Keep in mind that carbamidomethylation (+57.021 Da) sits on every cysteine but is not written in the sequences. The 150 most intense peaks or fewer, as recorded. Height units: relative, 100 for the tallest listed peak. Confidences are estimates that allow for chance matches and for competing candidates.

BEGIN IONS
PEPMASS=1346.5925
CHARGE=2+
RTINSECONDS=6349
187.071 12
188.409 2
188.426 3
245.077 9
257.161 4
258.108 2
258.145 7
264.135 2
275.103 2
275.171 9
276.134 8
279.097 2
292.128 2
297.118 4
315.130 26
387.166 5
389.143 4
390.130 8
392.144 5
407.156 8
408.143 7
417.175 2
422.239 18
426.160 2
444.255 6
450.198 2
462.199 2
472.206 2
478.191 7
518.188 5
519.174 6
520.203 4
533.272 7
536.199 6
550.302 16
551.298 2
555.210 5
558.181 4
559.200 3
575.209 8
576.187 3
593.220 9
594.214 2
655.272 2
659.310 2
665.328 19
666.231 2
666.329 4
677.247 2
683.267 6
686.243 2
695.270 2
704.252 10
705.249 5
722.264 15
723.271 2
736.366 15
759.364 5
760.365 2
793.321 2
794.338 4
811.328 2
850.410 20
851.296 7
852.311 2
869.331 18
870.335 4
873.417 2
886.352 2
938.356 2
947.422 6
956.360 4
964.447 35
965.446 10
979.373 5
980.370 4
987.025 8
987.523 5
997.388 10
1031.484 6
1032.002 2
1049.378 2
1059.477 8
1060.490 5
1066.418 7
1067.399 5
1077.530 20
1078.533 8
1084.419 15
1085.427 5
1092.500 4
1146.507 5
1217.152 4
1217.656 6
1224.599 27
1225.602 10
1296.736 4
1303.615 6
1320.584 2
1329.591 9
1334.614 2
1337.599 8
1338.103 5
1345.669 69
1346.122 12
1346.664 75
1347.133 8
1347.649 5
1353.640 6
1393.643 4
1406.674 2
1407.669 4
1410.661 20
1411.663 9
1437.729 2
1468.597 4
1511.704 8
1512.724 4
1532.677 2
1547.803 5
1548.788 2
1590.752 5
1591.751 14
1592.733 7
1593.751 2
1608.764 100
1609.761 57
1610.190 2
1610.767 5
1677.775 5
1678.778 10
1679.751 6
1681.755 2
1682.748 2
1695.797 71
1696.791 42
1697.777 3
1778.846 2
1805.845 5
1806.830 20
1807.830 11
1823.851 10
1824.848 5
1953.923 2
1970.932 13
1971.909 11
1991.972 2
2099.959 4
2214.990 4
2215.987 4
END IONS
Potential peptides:
- GEQYDEFQSPTGEFLNNADQFQK | very strong, 99%
PTMs: none
Chemical formula: C118H166N30O43
Monoisotopic mass: 2691.1725 Da
Mass error: -0.8 ppm
Matched intensity: 67%
Backbone bonds with an ion: 20 of 22
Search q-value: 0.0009
Protein match: Vitellogenin (NEMVEDRAFT_v1g205229, A7S177)
Species: Nematostella vectensis
Neutral mass: 2691.170 Da
Specificity: one end was not made by the enzyme
Residues whose order the peaks leave open: G1-E2, Q22-K23
Matched peaks:
187.071 b2
245.077 int(DE)
257.161 y2-18
258.108 int(EQ)
258.145 y2-17
264.135 int(QY-28)
275.171 y2
276.134 int(FQ)
279.097 int(YD)
292.128 int(QY)
297.118 b3-18
315.130 b3
390.130 int(YDE-18)
392.144 int(DEF)
407.156 int(QYD)
408.143 int(YDE)
422.239 y3
450.198 a4
462.199 int(ADQF)
478.191 b4
520.203 int(DEFQ)
533.272 y4-17
536.199 int(EQYD)
550.302 y4
555.210 int(YDEF)
575.209 b5-18
593.220 b5
665.328 y5
666.329 y5 13C
704.252 b6-18
705.249 b6-18 13C
722.264 b6
723.271 b6 13C
736.366 y6
850.410 y7
852.311 b7-17
869.331 b7
870.335 b7 13C
947.422 y8-17
964.447 y8
965.446 y8 13C
979.373 b8-18
980.370 b8-18 13C
997.388 b8
1066.418 b9-18
1067.399 b9-17
1077.530 y9
1078.533 y9 13C
1084.419 b9
1085.427 b9 13C
1224.599 y10
1225.602 y10 13C
1353.640 y11
1393.643 y12-17
1410.661 y12
1411.663 y12 13C
1468.597 b13
1511.704 y13
1590.752 y14-18
1608.764 y14
1609.761 y14 13C
1610.767 y14 13C2
1677.775 y15-18
1678.778 y15-17
1695.797 y15
1696.791 y15 13C
1805.845 y16-18
1806.830 y16-17
1807.830 y16-17 13C
1823.851 y16
1824.848 y16 13C
1970.932 y17
2099.959 y18
2214.990 y19
2215.987 y19 13C

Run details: The sample was obtained from Nematostella vectensis. Digestion protease: trypsin. MS instrument: Q Exactive | fragmentation: HCD.